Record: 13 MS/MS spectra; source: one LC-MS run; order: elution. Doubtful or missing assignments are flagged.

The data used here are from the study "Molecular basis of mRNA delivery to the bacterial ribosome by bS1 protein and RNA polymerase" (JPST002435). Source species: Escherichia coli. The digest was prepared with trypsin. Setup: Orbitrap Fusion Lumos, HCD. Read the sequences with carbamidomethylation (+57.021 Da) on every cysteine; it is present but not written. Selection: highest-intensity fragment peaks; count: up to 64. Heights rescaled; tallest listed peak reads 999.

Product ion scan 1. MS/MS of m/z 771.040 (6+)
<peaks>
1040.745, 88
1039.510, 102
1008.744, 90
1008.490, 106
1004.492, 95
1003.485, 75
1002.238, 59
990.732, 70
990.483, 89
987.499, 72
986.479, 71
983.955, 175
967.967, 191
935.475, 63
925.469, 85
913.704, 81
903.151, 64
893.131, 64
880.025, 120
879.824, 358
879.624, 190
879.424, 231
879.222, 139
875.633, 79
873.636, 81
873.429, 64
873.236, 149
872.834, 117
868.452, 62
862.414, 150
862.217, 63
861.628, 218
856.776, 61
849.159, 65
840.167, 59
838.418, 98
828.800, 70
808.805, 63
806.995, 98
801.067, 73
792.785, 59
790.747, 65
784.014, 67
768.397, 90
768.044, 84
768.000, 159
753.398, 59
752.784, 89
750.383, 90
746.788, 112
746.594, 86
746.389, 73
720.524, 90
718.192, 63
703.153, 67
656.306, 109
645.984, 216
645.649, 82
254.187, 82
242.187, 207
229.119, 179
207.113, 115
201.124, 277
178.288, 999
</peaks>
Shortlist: none found

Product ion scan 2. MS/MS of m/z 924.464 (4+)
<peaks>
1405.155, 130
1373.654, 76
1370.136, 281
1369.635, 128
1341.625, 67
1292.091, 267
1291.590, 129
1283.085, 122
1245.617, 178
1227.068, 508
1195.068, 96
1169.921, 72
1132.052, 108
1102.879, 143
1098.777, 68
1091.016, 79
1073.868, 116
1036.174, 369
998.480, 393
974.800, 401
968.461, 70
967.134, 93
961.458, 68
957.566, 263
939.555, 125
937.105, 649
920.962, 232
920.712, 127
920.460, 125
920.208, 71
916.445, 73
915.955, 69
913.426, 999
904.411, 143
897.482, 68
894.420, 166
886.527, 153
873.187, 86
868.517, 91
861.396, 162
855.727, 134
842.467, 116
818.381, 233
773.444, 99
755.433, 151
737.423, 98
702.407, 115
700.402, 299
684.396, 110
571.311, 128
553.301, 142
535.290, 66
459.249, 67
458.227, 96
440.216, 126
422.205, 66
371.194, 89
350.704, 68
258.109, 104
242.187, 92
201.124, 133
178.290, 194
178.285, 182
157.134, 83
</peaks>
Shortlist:
* TSSLSILAIAGVEPYQEKPGEEYM(+15.99)NEAQLAHFR, 90%
Residues the ladder does not order: T1-L4, P14-E17, P19-E26, A27-A30, H31-R33
Labelled peaks: y3+ +HFR 459.249 | y7+ 842.467 | y15++ 904.411 | y16++ +K 968.461 | y20++ 1227.068 | y20+++ 818.381 | y21++ +E 1291.590 | y21+++ 861.396 | y22+++ +V 894.420 | y23++ +G 1369.635 | y23+++ 913.426 | y24++ +A 1405.155 | y24+++ 937.105 | y25+++ +I 974.800 | y26+++ +A 998.480 | y27+++ +L 1036.174 | y28+++ +I 1073.868 | y29+++ +S 1102.879 | b7+ 702.407 | b8+ +A 773.444 | b9+ +I 886.527 | b10+ +A 957.566 | y20-CH4SO++ 1195.068 | y21-NH3++ 1283.085 | b3-H2O+ 258.109 | b4-H2O+ 371.194 | b5-H2O+ 458.227 | b6-H2O+ 571.311 | b7-H2O+ 684.396 | b8-H2O+ 755.433 | b9-H2O+ 868.517 | b10-H2O+ 939.555 | precursor-NH3++++ 920.208 | internal SL 201.124 | precursor-NH3++++ iso1 920.460 | precursor-NH3++++ iso2 920.712 | precursor-NH3++++ iso3 920.962 | y21++ iso1 1292.091 | y23++ iso1 1370.136

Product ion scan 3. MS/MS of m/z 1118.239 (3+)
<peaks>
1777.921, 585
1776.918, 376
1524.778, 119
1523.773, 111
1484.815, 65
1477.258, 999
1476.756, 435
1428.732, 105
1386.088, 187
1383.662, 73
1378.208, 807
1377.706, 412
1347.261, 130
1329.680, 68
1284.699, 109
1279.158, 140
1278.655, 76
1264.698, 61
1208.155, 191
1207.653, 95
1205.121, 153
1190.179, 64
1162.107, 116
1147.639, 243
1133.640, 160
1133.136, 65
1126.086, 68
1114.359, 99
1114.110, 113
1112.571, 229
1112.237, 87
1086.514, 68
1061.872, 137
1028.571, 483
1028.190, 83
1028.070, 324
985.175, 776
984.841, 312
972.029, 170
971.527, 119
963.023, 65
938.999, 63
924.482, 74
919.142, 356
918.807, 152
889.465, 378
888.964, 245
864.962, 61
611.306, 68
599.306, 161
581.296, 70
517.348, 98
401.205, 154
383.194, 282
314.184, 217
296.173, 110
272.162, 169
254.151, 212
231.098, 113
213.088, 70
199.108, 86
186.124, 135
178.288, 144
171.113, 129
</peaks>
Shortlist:
* GITEPTPTFSACFGAAFLSLHPTQYAEVLVK, 90%
Residues the ladder does not order: G1-I2, P5-T6, P7-T8, S10-A11, C12-L18, S19-L20, P22-A26, E27-K31
Labelled peaks: y10+ 1147.639 | y11+ +H 1284.699 | y13+ +SL 1484.815 | y20++ 1126.086 | y22++ +SA 1205.121 | y23++ +F 1278.655 | y25++ +PT 1377.706 | y27++ +PT 1476.756 | b2+ +GI 171.113 | b3+ +T 272.162 | b4+ +E 401.205 | b6+ +PT 599.306 | b26++ 1383.662 | b3-H2O+ 254.151 | b4-H2O+ 383.194 | b6-H2O+ 581.296 | precursor-H2O+++ 1112.237 | precursor-NH3+++ 1112.571 | y23++ iso1 1279.158 | y25++ iso1 1378.208 | y27++ iso1 1477.258

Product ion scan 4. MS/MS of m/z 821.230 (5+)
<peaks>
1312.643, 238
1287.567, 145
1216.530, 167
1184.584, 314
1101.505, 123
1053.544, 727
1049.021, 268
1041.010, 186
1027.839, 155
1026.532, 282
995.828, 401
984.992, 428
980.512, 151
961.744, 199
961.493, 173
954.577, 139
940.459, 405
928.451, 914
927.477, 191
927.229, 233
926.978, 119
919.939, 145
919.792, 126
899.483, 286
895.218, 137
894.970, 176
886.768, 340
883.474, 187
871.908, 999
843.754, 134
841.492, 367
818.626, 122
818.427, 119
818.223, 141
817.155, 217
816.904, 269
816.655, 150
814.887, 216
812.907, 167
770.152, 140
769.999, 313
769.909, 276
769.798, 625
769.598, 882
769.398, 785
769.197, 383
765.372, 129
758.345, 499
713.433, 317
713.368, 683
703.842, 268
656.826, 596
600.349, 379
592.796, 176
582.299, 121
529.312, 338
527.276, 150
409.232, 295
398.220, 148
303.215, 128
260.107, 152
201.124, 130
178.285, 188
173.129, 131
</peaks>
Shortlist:
* FLHEASEIVHAGDPDREGQLLVDEVLDYLQLAPEKR, 90%
Residues the ladder does not order: F1-L2, E4-V9, A11-D13, P14-D23, L26-D27, P33-E34, K35-R36
Labelled peaks: y2+ +KR 303.215 | y4+ +PE 529.312 | y5+ +A 600.349 | y6+ +L 713.433 | y7+ +Q 841.492 | y8+ +L 954.577 | y23+++ 899.483 | y26+++ +AGD 980.512 | y34^5 769.197 | b3+ +FLH 398.220 | b9+ 1026.532 | b10++ +H 582.299 | b13++ +AGD 703.842 | b23+++ 843.754 | b24+++ +E 886.768 | b25+++ +V 919.792 | b27+++ +LD 995.828 | y34^5 iso1 769.398 | y34^5 iso2 769.598 | y34^5 iso3 769.798
Probably mixed in: SLIAGHMTEIMQLLNLDLADDSLM(+15.99)ETPHR/4 at m/z 820.91, with b2+ 201.124 | y3+ 409.232 | b9+ 940.459 | b10+ 1053.544 | y9+ 1101.505 | b11+ 1184.584 | y10+ 1216.530 | y11+ 1287.567 | b12+ 1312.643

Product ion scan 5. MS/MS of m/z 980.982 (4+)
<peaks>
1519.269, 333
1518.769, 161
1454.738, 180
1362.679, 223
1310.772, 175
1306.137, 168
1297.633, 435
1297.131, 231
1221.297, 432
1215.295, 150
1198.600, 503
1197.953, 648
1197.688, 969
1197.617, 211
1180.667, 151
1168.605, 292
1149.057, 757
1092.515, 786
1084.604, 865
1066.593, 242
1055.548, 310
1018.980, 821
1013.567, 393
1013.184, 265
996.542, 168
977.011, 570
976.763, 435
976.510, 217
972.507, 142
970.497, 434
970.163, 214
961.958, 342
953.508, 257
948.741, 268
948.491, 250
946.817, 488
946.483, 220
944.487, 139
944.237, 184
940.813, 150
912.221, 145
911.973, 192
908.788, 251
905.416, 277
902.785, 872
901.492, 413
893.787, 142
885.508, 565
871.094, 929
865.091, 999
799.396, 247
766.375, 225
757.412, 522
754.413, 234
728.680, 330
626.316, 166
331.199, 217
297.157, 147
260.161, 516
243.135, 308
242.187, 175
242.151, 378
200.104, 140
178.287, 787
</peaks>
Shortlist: none found

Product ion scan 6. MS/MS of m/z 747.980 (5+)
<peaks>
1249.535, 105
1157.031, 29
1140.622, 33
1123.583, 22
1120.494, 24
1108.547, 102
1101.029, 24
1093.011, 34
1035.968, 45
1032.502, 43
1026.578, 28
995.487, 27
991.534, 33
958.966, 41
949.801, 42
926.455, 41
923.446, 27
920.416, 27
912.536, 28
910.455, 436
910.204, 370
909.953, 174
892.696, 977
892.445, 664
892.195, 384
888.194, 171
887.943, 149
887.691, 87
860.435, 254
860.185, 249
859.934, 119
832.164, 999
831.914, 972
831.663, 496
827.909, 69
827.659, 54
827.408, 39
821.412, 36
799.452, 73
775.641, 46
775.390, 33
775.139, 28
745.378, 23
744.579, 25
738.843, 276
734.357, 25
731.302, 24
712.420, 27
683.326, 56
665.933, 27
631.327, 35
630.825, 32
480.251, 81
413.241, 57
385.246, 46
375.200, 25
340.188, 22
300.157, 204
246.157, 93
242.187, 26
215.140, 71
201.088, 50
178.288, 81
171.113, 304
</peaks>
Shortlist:
* VAEIPELHAVSEFIHFACTSEDINNLSHALMLK, 90%
Residues the ladder does not order: V1-A2, P5-L7, A9-I14, C18-I23, H28-K33
Labelled peaks: y6+ 712.420 | y7+ +S 799.452 | y8+ +L 912.536 | y9+ +N 1026.578 | y10+ +N 1140.622 | y16++ 923.446 | y17++ +A 958.966 | y18++ +F 1032.502 | y19++ +H 1101.029 | y19+++ 734.357 | y25+++ 949.801 | y26+++ +H 995.487 | y29+++ +PEL 1108.547 | b2+ +VA 171.113 | b3+ +E 300.157 | b4+ +I 413.241 | y2-H2O+ 242.187 | a4+ 385.246 | precursor-NH3^5 744.579

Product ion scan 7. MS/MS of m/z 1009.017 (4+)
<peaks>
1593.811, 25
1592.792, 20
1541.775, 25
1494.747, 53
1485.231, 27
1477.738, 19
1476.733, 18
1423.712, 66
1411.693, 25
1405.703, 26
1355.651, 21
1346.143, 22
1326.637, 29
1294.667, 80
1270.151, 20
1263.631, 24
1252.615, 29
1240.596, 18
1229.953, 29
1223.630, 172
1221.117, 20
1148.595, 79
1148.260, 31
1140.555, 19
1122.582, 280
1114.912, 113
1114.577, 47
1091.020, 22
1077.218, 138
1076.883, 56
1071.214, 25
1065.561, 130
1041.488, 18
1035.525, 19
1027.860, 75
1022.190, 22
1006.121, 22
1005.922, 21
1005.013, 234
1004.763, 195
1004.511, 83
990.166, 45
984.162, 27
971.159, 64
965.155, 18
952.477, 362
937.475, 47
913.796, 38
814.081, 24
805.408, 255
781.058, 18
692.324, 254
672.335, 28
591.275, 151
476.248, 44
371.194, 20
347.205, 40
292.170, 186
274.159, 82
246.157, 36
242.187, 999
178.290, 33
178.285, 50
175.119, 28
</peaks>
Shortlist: no reliable match

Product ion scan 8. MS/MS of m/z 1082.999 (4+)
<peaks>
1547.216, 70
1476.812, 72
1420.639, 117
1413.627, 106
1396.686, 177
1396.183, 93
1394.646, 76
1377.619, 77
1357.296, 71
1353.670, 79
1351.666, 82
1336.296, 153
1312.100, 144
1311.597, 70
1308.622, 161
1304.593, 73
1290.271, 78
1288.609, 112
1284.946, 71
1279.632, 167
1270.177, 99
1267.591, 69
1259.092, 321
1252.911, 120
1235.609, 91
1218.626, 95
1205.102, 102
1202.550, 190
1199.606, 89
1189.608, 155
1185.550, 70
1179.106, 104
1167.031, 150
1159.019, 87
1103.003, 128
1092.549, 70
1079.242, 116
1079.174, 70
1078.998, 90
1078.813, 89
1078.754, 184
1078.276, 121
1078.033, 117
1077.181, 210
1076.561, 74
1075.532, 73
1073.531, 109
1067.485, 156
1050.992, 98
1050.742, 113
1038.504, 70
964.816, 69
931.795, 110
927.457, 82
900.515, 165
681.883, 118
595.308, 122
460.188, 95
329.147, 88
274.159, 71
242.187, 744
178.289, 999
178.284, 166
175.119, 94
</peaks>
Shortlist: unassigned

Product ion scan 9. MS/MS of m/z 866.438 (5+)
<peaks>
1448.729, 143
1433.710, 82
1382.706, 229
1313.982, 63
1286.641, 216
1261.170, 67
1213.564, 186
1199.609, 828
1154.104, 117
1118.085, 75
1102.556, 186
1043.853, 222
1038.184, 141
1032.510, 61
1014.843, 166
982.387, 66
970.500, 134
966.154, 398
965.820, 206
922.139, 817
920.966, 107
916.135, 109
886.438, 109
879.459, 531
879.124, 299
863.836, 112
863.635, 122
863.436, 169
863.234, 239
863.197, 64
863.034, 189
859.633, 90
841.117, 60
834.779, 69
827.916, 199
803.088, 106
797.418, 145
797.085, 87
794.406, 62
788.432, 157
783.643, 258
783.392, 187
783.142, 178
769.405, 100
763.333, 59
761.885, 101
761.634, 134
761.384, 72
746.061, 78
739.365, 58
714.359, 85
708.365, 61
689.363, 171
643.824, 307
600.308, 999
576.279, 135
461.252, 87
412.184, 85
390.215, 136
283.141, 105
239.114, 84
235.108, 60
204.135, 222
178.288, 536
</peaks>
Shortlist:
* HTSFQIKPEQYNIVGEHLLATLDEMFSPGQEVLDAWGK, 90%
Residues the ladder does not order: H1-T2, S3-I6, K7-L19, L22-D23, G29-E31, G37-K38
Labelled peaks: y2+ +GK 204.135 | y3+ +W 390.215 | y4+ +A 461.252 | y5+ +D 576.279 | y6+ +L 689.363 | y7+ +V 788.432 | y10+ +GQE 1102.556 | y11+ +P 1199.609 | y11++ 600.308 | y12+ +S 1286.641 | y12++ 643.824 | y13+ +F 1433.710 | b2+ +HT 239.114 | b6+ 714.359 | b19++ 1118.085 | b20+++ +A 769.405 | b21+++ +T 803.088 | b23+++ +LD 879.124 | b24++ +E 1382.706 | b24+++ 922.139 | b25+++ +M 965.820 | b26+++ +F 1014.843 | b27+++ +S 1043.853 | b15-NH3++ 863.436 | precursor-NH3^5 863.034 | internal SF 235.108 | internal PGQ 283.141 | internal PGQE 412.184 | precursor-NH3^5 iso1 863.234 | b23+++ iso1 879.459 | b25+++ iso1 966.154

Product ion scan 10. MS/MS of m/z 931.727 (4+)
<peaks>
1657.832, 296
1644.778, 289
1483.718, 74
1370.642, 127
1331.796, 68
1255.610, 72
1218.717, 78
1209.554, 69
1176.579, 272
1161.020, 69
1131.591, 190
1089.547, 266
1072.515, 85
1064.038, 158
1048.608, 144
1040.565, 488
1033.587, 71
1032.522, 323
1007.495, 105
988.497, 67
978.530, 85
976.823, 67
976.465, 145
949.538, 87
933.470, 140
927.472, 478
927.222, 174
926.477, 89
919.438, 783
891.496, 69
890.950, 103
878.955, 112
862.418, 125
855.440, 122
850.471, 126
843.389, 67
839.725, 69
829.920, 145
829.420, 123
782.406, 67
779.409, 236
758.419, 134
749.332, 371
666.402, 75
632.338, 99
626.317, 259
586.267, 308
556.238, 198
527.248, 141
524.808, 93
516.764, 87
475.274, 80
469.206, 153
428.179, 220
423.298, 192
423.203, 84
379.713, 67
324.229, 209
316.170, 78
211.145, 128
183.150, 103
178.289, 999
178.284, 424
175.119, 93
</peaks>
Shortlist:
* ALMMSTNNILSPANGEPIIVPSQDVVLGLYYM(+15.99)TR, 90%
Residues the ladder does not order: A1-M3, M4-N7, N8-I9, P12-E16, P17-I19, P21-V25, L29-Y30, M32-T33
Labelled peaks: y1+ +R 175.119 | y3+ +M(+15.99)T 423.203 | y4+ +Y 586.267 | y6+ +LY 862.418 | y7+ +G 919.438 | y8+ +L 1032.522 | y8++ 516.764 | y9+ +V 1131.591 | y14+ 1657.832 | y14++ 829.420 | y15++ +V 878.955 | y18++ +PII 1040.565 | b3+ +ALM 316.170 | b7+ 749.332 | b9+ +NI 976.465 | b10+ +L 1089.547 | b11+ +S 1176.579 | b16+ 1644.778 | y7-CH4SO+ 855.440 | b10-NH3+ 1072.515 | b12-H2O+ 1255.610 | precursor-H2O++++ 927.222 | precursor-NH3++++ 927.472 | internal PI-CO 183.150 | internal PI 211.145 | internal PII 324.229 | internal PIIV 423.298 | internal PSQD 428.179 | internal PANGE 469.206 | internal PSQDV 527.248 | internal PSQDVV 626.317 | y14++ iso1 829.920

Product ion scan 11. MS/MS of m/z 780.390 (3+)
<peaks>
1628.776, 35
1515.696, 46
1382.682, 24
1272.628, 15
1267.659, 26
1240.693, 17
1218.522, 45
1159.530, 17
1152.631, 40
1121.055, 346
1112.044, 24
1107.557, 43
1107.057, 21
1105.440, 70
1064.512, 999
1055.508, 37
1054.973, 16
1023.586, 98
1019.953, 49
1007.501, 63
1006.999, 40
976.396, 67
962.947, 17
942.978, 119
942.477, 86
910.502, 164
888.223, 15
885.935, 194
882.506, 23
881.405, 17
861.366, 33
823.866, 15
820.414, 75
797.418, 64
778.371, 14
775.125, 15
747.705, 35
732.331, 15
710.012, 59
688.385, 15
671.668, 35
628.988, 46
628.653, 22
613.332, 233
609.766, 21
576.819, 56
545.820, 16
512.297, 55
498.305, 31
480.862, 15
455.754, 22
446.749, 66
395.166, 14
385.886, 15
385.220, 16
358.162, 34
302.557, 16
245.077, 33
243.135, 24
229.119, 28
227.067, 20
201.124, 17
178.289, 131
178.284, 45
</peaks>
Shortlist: unknown

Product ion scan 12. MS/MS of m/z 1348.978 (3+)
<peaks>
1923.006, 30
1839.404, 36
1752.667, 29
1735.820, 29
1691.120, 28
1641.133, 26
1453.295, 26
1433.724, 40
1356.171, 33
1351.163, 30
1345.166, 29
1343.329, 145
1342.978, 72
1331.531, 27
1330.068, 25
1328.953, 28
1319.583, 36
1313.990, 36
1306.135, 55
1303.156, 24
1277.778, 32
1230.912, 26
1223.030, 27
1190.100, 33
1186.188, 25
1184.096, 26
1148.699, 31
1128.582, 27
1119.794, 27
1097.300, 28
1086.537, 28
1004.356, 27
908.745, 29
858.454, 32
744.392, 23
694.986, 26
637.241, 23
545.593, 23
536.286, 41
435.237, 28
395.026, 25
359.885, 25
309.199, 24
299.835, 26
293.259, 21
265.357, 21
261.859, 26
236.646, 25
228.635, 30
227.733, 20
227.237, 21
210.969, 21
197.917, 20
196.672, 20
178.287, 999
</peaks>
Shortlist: not identified

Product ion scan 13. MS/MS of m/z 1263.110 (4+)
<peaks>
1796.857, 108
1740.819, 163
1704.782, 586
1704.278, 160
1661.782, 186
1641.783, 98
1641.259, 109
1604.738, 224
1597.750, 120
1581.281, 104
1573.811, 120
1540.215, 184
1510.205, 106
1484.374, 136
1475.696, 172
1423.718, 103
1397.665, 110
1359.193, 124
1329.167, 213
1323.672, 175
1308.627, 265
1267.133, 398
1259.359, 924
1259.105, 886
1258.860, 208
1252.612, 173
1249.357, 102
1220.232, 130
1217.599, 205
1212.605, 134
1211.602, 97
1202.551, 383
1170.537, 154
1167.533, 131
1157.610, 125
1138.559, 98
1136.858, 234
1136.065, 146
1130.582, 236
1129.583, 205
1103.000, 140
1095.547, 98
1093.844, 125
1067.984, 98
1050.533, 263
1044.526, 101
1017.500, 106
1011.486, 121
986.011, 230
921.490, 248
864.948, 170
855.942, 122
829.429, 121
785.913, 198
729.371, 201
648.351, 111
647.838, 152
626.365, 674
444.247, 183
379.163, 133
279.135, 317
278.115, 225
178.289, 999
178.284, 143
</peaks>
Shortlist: no peptide assigned